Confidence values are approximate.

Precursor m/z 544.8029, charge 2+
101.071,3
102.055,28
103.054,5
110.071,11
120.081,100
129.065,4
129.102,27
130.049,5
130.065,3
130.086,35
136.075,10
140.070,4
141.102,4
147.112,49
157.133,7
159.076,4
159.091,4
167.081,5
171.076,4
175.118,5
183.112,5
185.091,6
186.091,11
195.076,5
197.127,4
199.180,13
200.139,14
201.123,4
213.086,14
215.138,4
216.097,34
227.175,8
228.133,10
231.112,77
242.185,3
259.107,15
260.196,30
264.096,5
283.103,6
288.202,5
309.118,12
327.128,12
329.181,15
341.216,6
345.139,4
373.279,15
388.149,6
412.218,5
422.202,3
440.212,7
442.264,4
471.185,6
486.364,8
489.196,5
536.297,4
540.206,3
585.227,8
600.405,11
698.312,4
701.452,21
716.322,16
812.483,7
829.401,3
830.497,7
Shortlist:
- [-17.0265]-QFETNLIIK, probability 99%
Elemental formula: C51H81N11O15
Calculated mass: 1087.5914 Da
Error: -0.1 ppm
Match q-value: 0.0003
Organism: Brugia malayi
Order not fixed by the main ion series: Q1-F2
Annotated peaks:
immonium Q 101.071
immonium E 102.055
immonium F 120.081
y1-H2O 129.102
y1-NH3 130.086
y1 147.112
LI-CO internal 199.180
NL-CO internal 200.139
TN internal 216.097
LI internal 227.175
NL internal 228.133
a2 231.112
y2-H2O 242.185
b2 259.107
y2 260.196
ETN-H2O internal 327.128
TNL internal 329.181
NLI internal 341.216
ETN internal 345.139
y3 373.279
b3 388.149
TNLI internal 442.264
b4-H2O 471.185
y4 486.364
b4 489.196
b5-H2O 585.227
y5 600.405
b6-H2O 698.312
y6 701.452
b6 716.322
y7-H2O 812.483
b7 829.401
y7 830.497

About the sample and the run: The sample was taken from Brugia malayi. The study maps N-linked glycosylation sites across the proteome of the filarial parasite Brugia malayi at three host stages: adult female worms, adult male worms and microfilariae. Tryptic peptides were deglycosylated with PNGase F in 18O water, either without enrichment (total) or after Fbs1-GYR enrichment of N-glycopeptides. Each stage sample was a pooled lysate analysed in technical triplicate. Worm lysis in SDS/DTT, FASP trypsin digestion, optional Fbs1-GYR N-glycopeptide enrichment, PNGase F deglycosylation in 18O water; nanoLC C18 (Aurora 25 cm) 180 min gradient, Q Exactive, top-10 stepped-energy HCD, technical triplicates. Recorded for this sample: material: microfilariae; time: microfilariae; treatment: PNGase F deglycosylation in 18O water; extract: total tryptic peptides (no enrichment). Proteins were subjected to digestion with trypsin. Measured on Q Exactive (HCD).